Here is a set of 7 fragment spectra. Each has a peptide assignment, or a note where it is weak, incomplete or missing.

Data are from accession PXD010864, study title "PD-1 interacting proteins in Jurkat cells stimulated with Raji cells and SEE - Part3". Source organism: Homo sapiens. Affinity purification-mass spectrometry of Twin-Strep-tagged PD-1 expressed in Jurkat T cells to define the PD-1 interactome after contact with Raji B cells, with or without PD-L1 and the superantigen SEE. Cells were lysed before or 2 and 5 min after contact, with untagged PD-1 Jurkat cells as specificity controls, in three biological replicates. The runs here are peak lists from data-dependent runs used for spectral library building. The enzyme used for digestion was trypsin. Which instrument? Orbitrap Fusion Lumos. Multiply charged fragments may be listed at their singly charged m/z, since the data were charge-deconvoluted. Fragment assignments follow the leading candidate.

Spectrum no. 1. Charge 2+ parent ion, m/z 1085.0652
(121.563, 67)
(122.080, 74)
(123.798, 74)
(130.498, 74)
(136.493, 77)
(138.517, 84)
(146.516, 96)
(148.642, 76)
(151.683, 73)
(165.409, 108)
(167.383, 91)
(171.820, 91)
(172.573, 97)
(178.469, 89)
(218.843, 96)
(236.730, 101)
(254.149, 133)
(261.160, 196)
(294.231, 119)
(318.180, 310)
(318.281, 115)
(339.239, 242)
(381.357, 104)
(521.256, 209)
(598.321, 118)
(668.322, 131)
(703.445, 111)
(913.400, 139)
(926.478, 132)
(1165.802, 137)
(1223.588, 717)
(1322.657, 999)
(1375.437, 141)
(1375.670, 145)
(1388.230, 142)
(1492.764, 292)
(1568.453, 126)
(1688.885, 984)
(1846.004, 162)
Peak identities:
  521.256 y5
  668.322 y6
  1223.588 y12
  1322.657 y13
  1492.764 y15
  1688.885 y17
  926.478 y18²⁺
  261.160 b2
  318.180 b3
  254.149 internal-PVG
Rank 1: IFGYPVGIVGNN[Deamidated]GVLFSESAK
Estimated probability: 0.70
Lower-ranked matches: IFGYPVGIVGN[Deamidated]NGVLFSESAK [0.15]
Localization is not certain.

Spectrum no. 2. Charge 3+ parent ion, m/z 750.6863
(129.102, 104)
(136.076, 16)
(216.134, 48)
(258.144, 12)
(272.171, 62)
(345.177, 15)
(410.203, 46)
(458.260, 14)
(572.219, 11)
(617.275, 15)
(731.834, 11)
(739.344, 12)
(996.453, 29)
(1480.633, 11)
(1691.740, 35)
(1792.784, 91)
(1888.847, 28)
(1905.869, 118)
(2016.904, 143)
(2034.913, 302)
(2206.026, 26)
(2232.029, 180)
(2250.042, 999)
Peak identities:
  617.275 y10²⁺
  1691.740 y14
  1792.784 y15
  1905.869 y16
  2034.913 y17
  216.134 b2
  345.177 b3
  458.260 b4
  129.102 y1-H2O
  1888.847 y16-NH3
  2016.904 y17-H2O
  2250.042 precursor
  136.076 imm Y
Rank 1: SKELTTEIDNNIEQISSYK, carrying a calcium ion in place of two protons (+37.947 Da) at an undetermined site
Estimated probability: 0.40
Lower-ranked matches: something else [0.60]

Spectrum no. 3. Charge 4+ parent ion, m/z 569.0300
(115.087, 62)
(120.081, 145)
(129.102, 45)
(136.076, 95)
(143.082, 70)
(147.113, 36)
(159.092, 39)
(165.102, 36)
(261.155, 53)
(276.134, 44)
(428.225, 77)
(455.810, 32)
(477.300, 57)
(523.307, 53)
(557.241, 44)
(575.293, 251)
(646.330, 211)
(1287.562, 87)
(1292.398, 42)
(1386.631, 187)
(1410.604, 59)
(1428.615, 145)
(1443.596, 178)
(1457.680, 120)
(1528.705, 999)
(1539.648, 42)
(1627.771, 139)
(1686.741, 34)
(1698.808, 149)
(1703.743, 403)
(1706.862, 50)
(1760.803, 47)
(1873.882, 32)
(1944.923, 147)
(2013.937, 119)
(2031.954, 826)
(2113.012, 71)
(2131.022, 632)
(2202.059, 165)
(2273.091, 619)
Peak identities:
  147.113 y1
  428.225 y4
  575.293 y5
  646.330 y6
  1760.803 y16
  1873.882 y17
  1944.923 y18
  2031.954 y19
  2131.022 y20
  2202.059 y21
  143.082 b2
  1528.705 b15
  1627.771 b16
  1698.808 b17
  129.102 y1-H2O
  2013.937 y19-H2O
  2113.012 y20-H2O
  115.087 a2
  2273.091 precursor
  276.134 internal-AFG
  120.081 imm F
Rank 1: AAVSALLEQHGLQGDVAFGHSK with a calcium ion in place of two protons (+37.947 Da) (unlocalised)
Estimated probability: 0.90

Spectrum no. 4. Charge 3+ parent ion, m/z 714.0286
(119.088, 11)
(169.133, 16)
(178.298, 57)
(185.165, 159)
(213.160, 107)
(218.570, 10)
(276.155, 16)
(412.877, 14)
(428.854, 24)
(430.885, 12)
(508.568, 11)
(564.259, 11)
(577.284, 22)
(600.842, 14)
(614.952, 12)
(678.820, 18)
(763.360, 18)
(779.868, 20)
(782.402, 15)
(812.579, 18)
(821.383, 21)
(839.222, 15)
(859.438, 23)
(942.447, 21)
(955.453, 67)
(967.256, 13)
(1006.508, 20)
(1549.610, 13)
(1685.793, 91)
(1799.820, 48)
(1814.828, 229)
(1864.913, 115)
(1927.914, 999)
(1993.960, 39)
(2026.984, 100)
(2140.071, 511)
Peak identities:
  276.155 y2
  577.284 y5
  1685.793 y16
  1814.828 y17
  1927.914 y18
  2026.984 y19
  213.160 b2
  1864.913 b18
  1993.960 b19
  955.453 y18-H2O²⁺
  185.165 a2
  2140.071 precursor
Rank 1: LVLEQVVTSIASVADTAEEK with a calcium ion in place of two protons (+37.947 Da) (unlocalised)
Estimated probability: 0.40
Lower-ranked matches: something else [0.60]

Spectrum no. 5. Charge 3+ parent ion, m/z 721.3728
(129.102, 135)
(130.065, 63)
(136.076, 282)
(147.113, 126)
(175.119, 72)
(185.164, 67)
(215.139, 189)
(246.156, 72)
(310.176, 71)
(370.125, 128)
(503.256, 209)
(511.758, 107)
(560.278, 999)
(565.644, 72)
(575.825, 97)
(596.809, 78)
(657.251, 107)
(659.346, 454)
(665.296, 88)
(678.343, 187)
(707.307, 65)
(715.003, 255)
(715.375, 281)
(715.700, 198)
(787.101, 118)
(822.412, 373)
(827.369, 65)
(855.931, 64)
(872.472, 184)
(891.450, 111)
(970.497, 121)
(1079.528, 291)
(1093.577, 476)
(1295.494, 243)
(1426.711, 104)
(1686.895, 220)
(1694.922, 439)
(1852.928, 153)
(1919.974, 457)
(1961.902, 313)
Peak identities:
  147.113 y1
  310.176 y2
  970.497 y9
  1919.974 y16
  1079.528 b8
  596.809 b9²⁺
  678.343 b10²⁺
  1426.711 b11
  855.931 b14²⁺
  891.450 b15²⁺
  1852.928 b16
  129.102 y1-H2O
  215.139 a2
  715.375 precursor-H2O³⁺
  715.700 precursor-NH3³⁺
  136.076 imm Y
Rank 1: ELYERPPH[Carbamidomethyl]LYAVANAAYK
Estimated probability: 0.20
Lower-ranked matches: [Carbamidomethyl]-ELYERPPHLYAVANAAYK [0.20]; ELYE[Carbamidomethyl]RPPHLYAVANAAYK [0.15]; E[Carbamidomethyl]LYERPPHLYAVANAAYK [0.10]; something else [0.35]
Localization is not certain.

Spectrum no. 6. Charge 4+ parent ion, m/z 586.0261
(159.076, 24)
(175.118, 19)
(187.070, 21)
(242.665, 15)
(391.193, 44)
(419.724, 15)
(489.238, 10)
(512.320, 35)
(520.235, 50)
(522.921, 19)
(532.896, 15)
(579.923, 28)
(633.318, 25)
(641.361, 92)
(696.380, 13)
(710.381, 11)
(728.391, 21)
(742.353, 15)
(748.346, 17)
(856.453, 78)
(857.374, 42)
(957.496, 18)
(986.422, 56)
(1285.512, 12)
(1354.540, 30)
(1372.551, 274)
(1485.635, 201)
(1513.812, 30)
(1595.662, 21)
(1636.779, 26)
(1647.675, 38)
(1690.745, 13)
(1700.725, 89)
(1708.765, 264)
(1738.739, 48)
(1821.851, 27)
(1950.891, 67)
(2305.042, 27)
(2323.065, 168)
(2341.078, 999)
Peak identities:
  175.118 y1
  391.193 y3
  520.235 y4
  633.318 y5
  748.346 y6
  1285.512 y10
  1372.551 y11
  1485.635 y12
  1700.725 y14
  512.320 b4
  641.361 b5
  728.391 b6
  856.453 b7
  1708.765 b14
  1821.851 b15
  1950.891 b16
  1354.540 y11-H2O
  710.381 b6-H2O
  419.724 b7-H2O²⁺
  1690.745 b14-H2O
  2341.078 precursor
Rank 1: IRELESQISELQEDLESER + a calcium ion in place of two protons (+37.947 Da) (site open)
Estimated probability: 0.90

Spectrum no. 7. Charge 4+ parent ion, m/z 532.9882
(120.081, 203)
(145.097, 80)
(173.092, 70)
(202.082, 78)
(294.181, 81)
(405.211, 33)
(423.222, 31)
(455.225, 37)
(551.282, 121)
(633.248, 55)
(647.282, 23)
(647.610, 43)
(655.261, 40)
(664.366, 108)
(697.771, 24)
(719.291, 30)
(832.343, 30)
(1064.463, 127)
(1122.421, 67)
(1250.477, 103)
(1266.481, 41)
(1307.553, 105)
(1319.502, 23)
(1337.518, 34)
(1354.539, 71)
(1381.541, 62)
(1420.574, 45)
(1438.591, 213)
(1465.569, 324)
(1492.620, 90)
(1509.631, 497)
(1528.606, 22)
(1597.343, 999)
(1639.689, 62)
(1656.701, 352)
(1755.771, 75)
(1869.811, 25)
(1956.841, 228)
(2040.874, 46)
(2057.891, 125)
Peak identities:
  294.181 y2
  423.222 y3
  551.282 y4
  664.366 y5
  1307.553 y10
  1438.591 y11
  1509.631 y12
  1656.701 y13
  1755.771 y14
  1869.811 y15
  1956.841 y16
  2057.891 y17
  173.092 b2
  1122.421 b10
  1250.477 b11
  1337.518 b12
  1465.569 b13
  405.211 y3-H2O
  1420.574 y11-H2O
  2040.874 y17-NH3
  455.225 b5-H2O
  1319.502 b12-H2O
  145.097 a2
  202.082 internal-SN
  120.081 imm F
Rank 1: ATSNVFAMFDQSQIQEFK with a calcium ion in place of two protons (+37.947 Da); the site is not settled
Estimated probability: 0.90